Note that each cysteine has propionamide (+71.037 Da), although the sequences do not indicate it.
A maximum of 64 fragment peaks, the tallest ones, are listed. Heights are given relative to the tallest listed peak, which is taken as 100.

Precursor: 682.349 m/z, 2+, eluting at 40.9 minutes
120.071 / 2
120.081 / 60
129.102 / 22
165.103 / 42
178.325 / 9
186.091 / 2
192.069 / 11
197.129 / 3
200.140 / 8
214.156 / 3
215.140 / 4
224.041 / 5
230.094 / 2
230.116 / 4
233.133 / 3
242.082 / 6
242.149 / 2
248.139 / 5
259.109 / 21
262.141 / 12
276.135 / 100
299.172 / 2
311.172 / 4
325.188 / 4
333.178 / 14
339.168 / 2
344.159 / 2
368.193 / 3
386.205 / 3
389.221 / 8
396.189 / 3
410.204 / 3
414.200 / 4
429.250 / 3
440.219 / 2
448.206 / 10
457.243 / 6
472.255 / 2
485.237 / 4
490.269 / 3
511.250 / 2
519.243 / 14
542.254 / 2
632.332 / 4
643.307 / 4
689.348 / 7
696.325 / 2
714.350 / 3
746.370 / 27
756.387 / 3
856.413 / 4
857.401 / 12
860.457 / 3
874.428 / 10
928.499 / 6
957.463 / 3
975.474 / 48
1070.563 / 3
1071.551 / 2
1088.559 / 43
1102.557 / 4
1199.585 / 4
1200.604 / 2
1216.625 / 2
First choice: FQITQGGIADAKD
How sure: 0.99
Alternatives: none in contention
PTMs: none | Chemical formula: C59H94N16O21 | Theoretical neutral mass: 1362.6779 Da | Share of listed intensity explained: 73% | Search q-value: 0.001 | Precursor neutral mass: 1362.683 Da | Cleavage: one end was not made by the enzyme | Order not fixed by the main ion series: K12-D13
Peak annotations: y(2) (262.14); y(3) (333.18); y(4) (448.21); y(5) (519.24); y(6) (632.33); y(7) (689.35); y(8) (746.37); y(9) (874.43); y(10) (975.47); y(11) (1088.56); y(12) (1216.63); b(2) (276.14); b(3) (389.22); b(4) (490.27); b(11) (1102.56); y(9)-H2O (856.41); y(9)-NH3 (857.40); y(10)-H2O (957.46); y(11)-H2O (1070.56); y(12)-NH3 (1199.59); b(2)-NH3 (259.11); b(4)-H2O (472.26); a(2) (248.14); IT-H2O internal (197.13); AK internal (200.14); QI-CO internal (214.16); IT internal (215.14); TQ internal (230.12); QI internal (242.15); GGIA internal (299.17); TQGG internal (344.16); ADAK internal (386.21); imm. F (120.08)

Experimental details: Experimental condition: organism: Arabidopsis thaliana; material: recombinant DMC1 protein purified from Escherichia coli; treatment: in vitro ubiquitination assay. Enzyme: trypsin. These spectra were measured on Orbitrap Fusion Lumos.